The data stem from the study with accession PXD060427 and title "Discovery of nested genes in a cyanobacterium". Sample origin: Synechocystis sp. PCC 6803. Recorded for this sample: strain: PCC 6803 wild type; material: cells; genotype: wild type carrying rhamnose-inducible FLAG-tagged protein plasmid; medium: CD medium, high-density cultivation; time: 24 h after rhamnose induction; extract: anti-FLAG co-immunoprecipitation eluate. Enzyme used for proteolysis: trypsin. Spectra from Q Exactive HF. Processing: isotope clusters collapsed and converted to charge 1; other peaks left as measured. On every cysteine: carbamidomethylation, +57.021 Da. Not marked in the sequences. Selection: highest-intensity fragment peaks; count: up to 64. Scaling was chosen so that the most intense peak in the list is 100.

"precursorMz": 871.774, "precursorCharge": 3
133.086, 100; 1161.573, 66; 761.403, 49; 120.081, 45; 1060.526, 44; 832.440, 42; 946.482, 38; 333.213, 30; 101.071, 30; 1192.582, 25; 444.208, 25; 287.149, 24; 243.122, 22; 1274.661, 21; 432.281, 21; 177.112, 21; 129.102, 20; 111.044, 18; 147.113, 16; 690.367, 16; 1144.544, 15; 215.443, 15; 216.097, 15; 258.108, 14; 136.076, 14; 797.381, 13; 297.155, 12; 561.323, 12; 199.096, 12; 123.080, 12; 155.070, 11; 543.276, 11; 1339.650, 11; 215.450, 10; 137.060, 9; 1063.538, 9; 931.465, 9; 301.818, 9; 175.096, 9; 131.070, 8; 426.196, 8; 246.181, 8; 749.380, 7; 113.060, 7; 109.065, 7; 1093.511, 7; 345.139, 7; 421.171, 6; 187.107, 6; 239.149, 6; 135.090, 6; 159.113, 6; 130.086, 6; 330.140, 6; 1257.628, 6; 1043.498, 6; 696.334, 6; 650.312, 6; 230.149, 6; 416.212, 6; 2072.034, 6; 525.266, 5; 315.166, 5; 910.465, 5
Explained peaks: y1+ (147.113); y2+ (246.181); y3+ (333.213); y4+ (432.281); y5+ (561.323); y6+ (690.367); y7+ (761.403); y8+ (832.440); y9+ (946.482); y10+ (1060.526); y11+ (1161.573); y12+ (1274.661); y22++ (1257.628); b2+ (187.107); b3+ (315.166); b4+ (444.208); b5+ (543.276); b9+ (1063.538); b10+ (1192.582); b11+ (1339.650); y1-H2O+ (129.102); y1-NH3+ (130.086); y10-NH3+ (1043.498); y11-NH3+ (1144.544); b3-H2O+ (297.155); b4-H2O+ (426.196); b5-H2O+ (525.266); a2+ (159.113); a4+ (416.212); int SQ (216.097); int TK (230.149); int QE (258.108); int TNN (330.140); int SQE (345.139); int YQE (421.171); imm Q (101.071); imm F (120.081); imm Y (136.076)
Peptide candidates:
- VSQEVTKYQEFLTNNAAEEVSVK [0.99]
Molecular formula: C114H181N29O41
Observed mass: 2612.300 Da